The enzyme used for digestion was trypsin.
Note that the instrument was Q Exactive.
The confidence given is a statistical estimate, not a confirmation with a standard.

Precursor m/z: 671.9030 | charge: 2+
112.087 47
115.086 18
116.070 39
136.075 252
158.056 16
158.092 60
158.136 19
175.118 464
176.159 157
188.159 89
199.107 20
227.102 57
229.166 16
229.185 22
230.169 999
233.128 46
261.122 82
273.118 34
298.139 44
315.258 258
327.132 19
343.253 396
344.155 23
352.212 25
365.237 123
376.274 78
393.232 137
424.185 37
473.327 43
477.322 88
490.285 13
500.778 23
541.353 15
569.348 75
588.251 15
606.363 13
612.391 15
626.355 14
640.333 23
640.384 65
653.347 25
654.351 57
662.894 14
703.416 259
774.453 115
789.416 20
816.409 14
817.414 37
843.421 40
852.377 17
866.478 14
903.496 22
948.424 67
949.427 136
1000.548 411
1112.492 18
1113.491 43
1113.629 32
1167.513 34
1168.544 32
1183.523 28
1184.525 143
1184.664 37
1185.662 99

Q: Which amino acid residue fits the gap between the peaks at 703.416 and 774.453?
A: Measured gap 71.037 versus residue mass 71.037: a match to alanine (A).

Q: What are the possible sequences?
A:
#1 (tmt)-LPEAPETK(tmt) | 99%

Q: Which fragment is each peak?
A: 230.169 (tag ion) | 298.139 (internal PEA) | 315.258 (a1+) | 343.253 (b1+) | 352.212 (y4++) | 376.274 (y1+) | 477.322 (y2+) | 500.778 (y7++) | 541.353 (a3+) | 569.348 (b3+) | 606.363 (y3+) | 612.391 (a4+) | 640.384 (b4+) | 662.894 (p-H2O++) | 703.416 (y4+) | 774.453 (y5+) | 866.478 (b6+) | 903.496 (y6+) | 1000.548 (y7+)